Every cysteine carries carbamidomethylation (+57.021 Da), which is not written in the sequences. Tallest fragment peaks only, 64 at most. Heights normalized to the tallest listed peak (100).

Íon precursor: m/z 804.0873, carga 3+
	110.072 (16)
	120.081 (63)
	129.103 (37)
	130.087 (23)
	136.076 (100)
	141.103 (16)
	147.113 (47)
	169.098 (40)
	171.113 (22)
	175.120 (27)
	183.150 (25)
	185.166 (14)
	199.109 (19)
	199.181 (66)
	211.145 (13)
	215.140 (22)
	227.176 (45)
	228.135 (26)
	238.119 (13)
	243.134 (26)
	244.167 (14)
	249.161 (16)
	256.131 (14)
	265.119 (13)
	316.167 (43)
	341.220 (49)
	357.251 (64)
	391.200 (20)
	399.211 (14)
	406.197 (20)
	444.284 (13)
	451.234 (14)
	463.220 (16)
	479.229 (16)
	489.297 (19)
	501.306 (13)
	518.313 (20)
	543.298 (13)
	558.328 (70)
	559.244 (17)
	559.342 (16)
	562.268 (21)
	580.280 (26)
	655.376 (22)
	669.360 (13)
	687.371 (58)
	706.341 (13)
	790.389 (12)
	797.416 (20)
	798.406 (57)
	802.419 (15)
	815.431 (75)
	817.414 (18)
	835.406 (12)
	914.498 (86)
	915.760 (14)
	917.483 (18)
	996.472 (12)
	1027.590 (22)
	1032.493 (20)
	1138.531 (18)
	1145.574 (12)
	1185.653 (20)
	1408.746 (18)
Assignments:
m/z 147.113: y1
m/z 357.251: y3
m/z 444.284: y4
m/z 501.306: y5
m/z 558.328: y6
m/z 687.371: y7
m/z 815.431: y8
m/z 914.498: y9
m/z 1027.590: y10
m/z 1185.653: y12
m/z 802.419: y16(2+)
m/z 228.135: b3
m/z 543.298: b6
m/z 129.103: y1-18
m/z 130.087: y1-17
m/z 669.360: y7-18
m/z 797.416: y8-18
m/z 399.211: y8-18(2+)
m/z 798.406: precursor-17(3+)
m/z 141.103: internal-PA-28
m/z 169.098: internal-PA
m/z 171.113: internal-TP-28
m/z 183.150: internal-PI-28
m/z 199.109: internal-TP
m/z 211.145: internal-PI
m/z 215.140: internal-TL
m/z 238.119: internal-PTG-18
m/z 256.131: internal-PTG
m/z 265.119: internal-YT
m/z 316.167: internal-PAF
m/z 341.220: internal-LVQ
m/z 463.220: internal-YTPT
m/z 479.229: internal-PAFY
m/z 580.280: internal-PAFYT
m/z 120.081: F immonium
m/z 136.076: Y immonium
Interpretation: AGVPAFYTPTGYGTLVQEGGSPIK
Confidence: confident
Mods: none; Precursor error: +7.6 ppm; Share of listed intensity explained: 68%; From protein: Succinyl-CoA:3-ketoacid coenzyme A transferase 1, mitochondrial (OXCT1, P55809); Organism: Homo sapiens; Measured neutral mass: 2409.240 Da; Order not shown by the fragments: A1-V3, P4-F6, Y7-T8, P9-Y12, G13-T14, P22-I23

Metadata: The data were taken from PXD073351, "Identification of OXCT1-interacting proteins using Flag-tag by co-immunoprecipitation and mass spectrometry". The sample analysed here came from Homo sapiens. Digestion: trypsin. Recorded with HCD fragmentation (instrument: Q Exactive HF-X).